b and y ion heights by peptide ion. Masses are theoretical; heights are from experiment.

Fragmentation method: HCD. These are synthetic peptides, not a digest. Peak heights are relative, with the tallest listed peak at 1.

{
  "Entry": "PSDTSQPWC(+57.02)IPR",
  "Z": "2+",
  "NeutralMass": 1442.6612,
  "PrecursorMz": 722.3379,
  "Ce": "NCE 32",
  "m_z": [828.419, 1043.509, 1346.616, 272.172, 300.119, 1259.584, 956.477, 1144.557, 401.167, 185.092, 616.257, 545.286, 731.366, 385.256, 488.199, 175.119, 414.713],
  "int": [1.00, 0.20, 0.19, 0.17, 0.17, 0.14, 0.13, 0.12, 0.10, 0.08, 0.08, 0.07, 0.06, 0.05, 0.04, 0.03, 0.01],
  "annotation": ["y6", "y8", "y11", "y2", "b3", "y10", "y7", "y9", "b4", "b2", "b6", "y4", "y5", "y3", "b5", "y1", "y6^2"]
}

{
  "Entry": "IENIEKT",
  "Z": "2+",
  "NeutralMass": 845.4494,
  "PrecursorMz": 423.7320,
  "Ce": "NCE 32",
  "m_z": [120.066, 599.304, 248.160, 243.134, 357.177, 733.373, 604.330, 490.287, 377.203],
  "int": [1.00, 0.95, 0.83, 0.68, 0.63, 0.60, 0.55, 0.49, 0.39],
  "annotation": ["y1", "b5", "y2", "b2", "b3", "y6", "y5", "y4", "y3"]
}

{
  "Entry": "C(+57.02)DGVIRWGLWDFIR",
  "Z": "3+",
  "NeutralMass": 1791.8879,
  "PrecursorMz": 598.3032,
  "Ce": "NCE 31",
  "m_z": [759.422, 681.378, 816.936, 550.298, 435.271, 736.378, 276.065, 333.086, 624.835, 730.912, 175.119, 906.483, 944.441, 1092.562, 1057.525, 351.174, 368.692, 432.155, 472.724, 849.462, 288.203],
  "int": [1.00, 0.52, 0.39, 0.20, 0.19, 0.18, 0.16, 0.14, 0.12, 0.11, 0.06, 0.06, 0.05, 0.05, 0.04, 0.03, 0.03, 0.03, 0.03, 0.03, 0.02],
  "annotation": ["y12^2", "y10^2", "y13^2", "y4", "y3", "y5", "b2", "b3", "y9^2", "y11^2", "y1", "y7", "b8", "y8", "b9", "b6^2", "y5^2", "b4", "b8^2", "y6", "y2"]
}

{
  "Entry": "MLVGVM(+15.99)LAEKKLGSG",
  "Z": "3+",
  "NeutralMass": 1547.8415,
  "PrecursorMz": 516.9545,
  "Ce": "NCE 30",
  "m_z": [652.866, 603.332, 245.132, 709.408, 525.287, 789.446, 718.409, 902.531, 574.821, 589.367, 461.272, 1049.566, 163.071, 333.177, 344.200, 220.093, 451.769],
  "int": [1.00, 0.58, 0.33, 0.23, 0.15, 0.10, 0.07, 0.07, 0.06, 0.06, 0.05, 0.03, 0.02, 0.02, 0.02, 0.01, 0.01],
  "annotation": ["y13^2", "y12^2", "b2", "y14^2", "y10^2", "y8", "y7", "y9", "y11^2", "y6", "y5", "y10", "y2", "y4", "b3", "y3", "y9^2"]
}

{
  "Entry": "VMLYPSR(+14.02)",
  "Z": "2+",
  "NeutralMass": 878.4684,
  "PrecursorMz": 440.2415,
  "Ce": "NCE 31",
  "m_z": [649.367, 373.219, 536.283, 231.116, 780.407, 189.135, 344.200, 604.316, 268.645, 276.167],
  "int": [1.00, 0.56, 0.51, 0.48, 0.21, 0.17, 0.06, 0.03, 0.02, 0.02],
  "annotation": ["y5", "y3", "y4", "b2", "y6", "y1", "b3", "b5", "y4^2", "y2"]
}

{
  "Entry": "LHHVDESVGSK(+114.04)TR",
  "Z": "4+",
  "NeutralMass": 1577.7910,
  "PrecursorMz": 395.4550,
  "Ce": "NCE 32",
  "m_z": [605.337, 276.167, 662.358, 388.209, 409.693, 251.150, 818.379, 301.656, 175.119, 602.305, 303.172, 731.347, 366.177, 487.278, 518.305, 459.227],
  "int": [1.00, 0.85, 0.57, 0.47, 0.36, 0.34, 0.29, 0.28, 0.23, 0.17, 0.16, 0.15, 0.14, 0.13, 0.13, 0.06],
  "annotation": ["y4", "y2", "y5", "b3", "b7^2", "b2", "b7", "b5^2", "y1", "b5", "y4^2", "b6", "b6^2", "b4", "y3", "b8^2"]
}

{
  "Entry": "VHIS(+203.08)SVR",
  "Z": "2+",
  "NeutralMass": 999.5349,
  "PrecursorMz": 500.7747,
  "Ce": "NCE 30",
  "m_z": [237.135, 764.415, 451.241, 651.331, 175.119, 361.219, 274.187, 901.474],
  "int": [1.00, 0.42, 0.17, 0.16, 0.11, 0.04, 0.02, 0.01],
  "annotation": ["b2", "y5", "y6^2", "y4", "y1", "y3", "y2", "y6"]
}